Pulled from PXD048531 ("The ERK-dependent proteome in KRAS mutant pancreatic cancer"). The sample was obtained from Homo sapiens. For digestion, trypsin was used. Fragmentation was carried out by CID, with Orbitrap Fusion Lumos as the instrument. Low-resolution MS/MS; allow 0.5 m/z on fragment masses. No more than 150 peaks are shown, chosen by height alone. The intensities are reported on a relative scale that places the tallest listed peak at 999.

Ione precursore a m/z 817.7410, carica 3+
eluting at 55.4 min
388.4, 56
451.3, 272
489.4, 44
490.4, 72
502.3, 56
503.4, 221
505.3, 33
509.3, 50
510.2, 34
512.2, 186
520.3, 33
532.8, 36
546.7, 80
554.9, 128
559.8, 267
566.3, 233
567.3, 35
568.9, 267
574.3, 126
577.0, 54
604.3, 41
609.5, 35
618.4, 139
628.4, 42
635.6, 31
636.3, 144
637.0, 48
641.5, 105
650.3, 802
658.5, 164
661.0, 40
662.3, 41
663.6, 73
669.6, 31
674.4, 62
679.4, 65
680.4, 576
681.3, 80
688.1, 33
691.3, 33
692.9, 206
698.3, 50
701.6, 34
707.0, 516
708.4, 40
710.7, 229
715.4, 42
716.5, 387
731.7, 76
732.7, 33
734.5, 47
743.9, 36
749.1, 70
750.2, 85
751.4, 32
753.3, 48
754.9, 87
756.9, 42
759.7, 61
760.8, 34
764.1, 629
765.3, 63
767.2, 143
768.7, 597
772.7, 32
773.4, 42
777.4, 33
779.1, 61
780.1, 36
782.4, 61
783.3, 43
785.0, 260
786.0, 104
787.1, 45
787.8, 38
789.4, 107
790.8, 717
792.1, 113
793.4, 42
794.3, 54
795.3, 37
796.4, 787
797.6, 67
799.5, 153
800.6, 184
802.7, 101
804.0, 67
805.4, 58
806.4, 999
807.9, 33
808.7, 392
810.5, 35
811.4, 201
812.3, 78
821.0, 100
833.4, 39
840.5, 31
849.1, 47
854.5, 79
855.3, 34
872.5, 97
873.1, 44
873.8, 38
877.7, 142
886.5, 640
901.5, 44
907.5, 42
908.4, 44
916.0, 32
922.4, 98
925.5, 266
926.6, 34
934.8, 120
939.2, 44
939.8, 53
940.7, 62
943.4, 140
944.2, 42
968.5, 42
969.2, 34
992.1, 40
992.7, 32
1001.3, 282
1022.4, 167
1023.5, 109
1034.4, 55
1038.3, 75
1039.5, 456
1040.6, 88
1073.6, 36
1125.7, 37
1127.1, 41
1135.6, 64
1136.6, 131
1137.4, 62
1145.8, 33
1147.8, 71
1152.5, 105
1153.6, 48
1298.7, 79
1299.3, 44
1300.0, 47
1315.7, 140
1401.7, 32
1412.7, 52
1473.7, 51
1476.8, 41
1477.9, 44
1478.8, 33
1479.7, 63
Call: [+42.0106]-M[+15.9949]DIRPNHTIYINNMNDK[+304.2071] - 99%
PTMs: acetylation on the N-terminus, oxidation on M1 and a TMTpro tag on K17 | Mass error: +0.2 ppm | Matched intensity: 44% | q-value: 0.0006 | Protein match: U2 small nuclear ribonucleoprotein B'' (SNRPB2, P08579) | Species: Homo sapiens | Neutral mass: 2450.201 Da | Order not shown by the fragments: M1-D2, I3-R4, P5-H7
Peak assignments:
- y1, 451.3
- b8-H2O 2+, 503.4
- b8 2+, 512.2
- b9-H2O 2+, 559.8
- y2, 566.3
- y2 isotope, 567.3
- b9 2+, 568.9
- b4, 574.3
- b10-H2O 2+, 641.5
- b10 2+, 650.3
- y8 2+, 658.5
- y3-H2O, 662.3
- y3, 680.4
- y3 isotope, 681.3
- b11 2+, 707.0
- y15 3+, 716.5
- b12-H2O 2+ or y16 3+, 754.9
- b12 2+, 764.1
- y4-H2O, 793.4
- y4, 811.4
- y4 isotope, 812.3
- b13 2+, 821.0
- b14 2+, 886.5
- b7, 922.4
- y5, 925.5
- y5 isotope, 926.6
- b15 2+, 943.4
- b16 2+, 1001.3
- y6-NH3, 1022.4
- y6, 1039.5
- y6 isotope, 1040.6
- b9, 1136.6
- b9 isotope, 1137.4
- y7, 1152.5
- y7 isotope, 1153.6
- y8, 1315.7
- b11, 1412.7